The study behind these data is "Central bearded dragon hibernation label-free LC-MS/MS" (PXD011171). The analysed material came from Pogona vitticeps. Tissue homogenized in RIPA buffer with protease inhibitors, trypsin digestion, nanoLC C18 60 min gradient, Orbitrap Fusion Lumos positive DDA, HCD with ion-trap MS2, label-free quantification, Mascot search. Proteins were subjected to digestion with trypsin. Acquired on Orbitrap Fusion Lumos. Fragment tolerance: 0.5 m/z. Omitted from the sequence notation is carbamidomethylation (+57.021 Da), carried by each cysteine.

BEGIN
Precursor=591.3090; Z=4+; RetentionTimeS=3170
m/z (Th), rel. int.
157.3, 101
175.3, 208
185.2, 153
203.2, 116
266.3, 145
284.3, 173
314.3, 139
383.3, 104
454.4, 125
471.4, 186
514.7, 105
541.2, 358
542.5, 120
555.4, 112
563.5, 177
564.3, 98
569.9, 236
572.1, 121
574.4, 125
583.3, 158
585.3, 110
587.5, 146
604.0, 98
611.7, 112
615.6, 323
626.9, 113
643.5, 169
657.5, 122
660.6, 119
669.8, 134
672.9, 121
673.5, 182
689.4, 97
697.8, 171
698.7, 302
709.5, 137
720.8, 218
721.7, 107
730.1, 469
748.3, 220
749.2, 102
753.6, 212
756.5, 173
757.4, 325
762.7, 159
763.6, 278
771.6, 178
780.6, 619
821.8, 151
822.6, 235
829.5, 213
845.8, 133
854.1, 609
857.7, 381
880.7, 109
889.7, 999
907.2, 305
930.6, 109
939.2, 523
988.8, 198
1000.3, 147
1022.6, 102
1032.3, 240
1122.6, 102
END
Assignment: TTPSVVAFTNDGERLVGM(+15.99)PAKR (secure)
Chemical formula: C101H168N30O33S; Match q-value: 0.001; Protein match: Stress-70 protein, mitochondrial (HSPA9, A0A6J0TP95); Location: 80-101; Protein's organism: Pogona vitticeps; Neutral mass: 2361.207 Da
Fragment ions:
889.7: y16++
780.6: y14++
854.1: y15++
939.2: y17++
730.1: y13++
757.4: y7-NH3+
615.6: y11++
1032.3: y19++
569.9: y15+++
175.3: y1+ or a2+
988.8: y18++
471.4: y4+
756.5: y7-H2O+
672.9: y12++
660.6: b13++
203.2: b2+
585.3: b6+